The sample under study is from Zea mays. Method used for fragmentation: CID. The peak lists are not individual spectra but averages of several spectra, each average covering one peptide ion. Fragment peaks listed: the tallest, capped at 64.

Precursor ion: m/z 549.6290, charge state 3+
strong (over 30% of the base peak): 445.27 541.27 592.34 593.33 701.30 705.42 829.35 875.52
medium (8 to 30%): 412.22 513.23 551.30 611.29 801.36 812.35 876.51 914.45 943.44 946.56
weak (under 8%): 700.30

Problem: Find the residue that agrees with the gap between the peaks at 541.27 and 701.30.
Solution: Spacing 160.03 -> cysteine (C) with carbamidomethylation, residue mass 160.03.

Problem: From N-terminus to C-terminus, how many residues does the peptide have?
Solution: The peptide is 15 residues long.

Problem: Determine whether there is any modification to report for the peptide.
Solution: Yes - carbamidomethylation on C6.

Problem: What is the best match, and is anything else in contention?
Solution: PVWGTC(+57.02)AGLIFLANK
Chance of being right: 99%

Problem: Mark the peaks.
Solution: y4 (445.27); y5 +F (592.34); y6 +I (705.42); y8 +GL (875.52); y9 +A (946.56); b5 (541.27); b6 +C(+57.02) (701.30); b8 +AG (829.35); a8 (801.36); y5+i (593.33); y8+i (876.51)

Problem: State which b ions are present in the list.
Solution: b5, b6 and b8.

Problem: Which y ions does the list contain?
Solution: y4, y5, y6, y8 and y9.

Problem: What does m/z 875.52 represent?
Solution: The ion y8 gives the peak at m/z 875.52; it corresponds to the last 8 residues (GLIFLANK), charge 1+.